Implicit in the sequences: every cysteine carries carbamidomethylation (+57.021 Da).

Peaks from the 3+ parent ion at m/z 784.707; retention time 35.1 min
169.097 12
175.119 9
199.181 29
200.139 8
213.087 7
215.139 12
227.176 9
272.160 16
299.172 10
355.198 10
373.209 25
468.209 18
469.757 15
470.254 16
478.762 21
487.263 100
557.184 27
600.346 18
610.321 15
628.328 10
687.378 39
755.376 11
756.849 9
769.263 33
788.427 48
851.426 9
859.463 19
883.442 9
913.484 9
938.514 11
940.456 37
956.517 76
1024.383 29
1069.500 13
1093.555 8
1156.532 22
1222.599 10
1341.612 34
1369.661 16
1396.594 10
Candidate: SALTPSAPDPDGDGDPATSLPSQR, probability 0.99
Chemical formula: C97H154N28O40
Calculated mass: 2351.0877 Da
Share of listed intensity explained: 65%
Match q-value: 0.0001
Ions assigned: 175.119 = y1 | 487.263 = y4 | 600.346 = y5 | 687.378 = y6 | 788.427 = y7 | 859.463 = y8 | 956.517 = y9 | 478.762 = y9^2 | 756.849 = y15^2 | 272.160 = b3 | 373.209 = b4 | 628.328 = b7 | 1396.594 = b15 | 938.514 = y9-H2O | 469.757 = y9-H2O^2 | 355.198 = b4-H2O | 610.321 = b7-H2O | 169.097 = internal AP | 213.087 = internal PD | 215.139 = internal LT | 468.209 = internal PSAPD | 557.184 = internal PDGDGD | 470.254 = y9-H2O^2 isotope
Probably co-isolated: LIGGASEGGASCFTLK/2 at m/z 784.39, with 227.176 = b2 | 755.376 = y6 | 940.456 = y9 | 1069.500 = y10 | 1156.532 = y11 | 1341.612 = y14

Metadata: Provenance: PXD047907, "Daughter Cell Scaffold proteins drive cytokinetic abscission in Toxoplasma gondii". The sample analysed here came from Toxoplasma gondii GT1. Protease used: trypsin. Instrument = Q Exactive.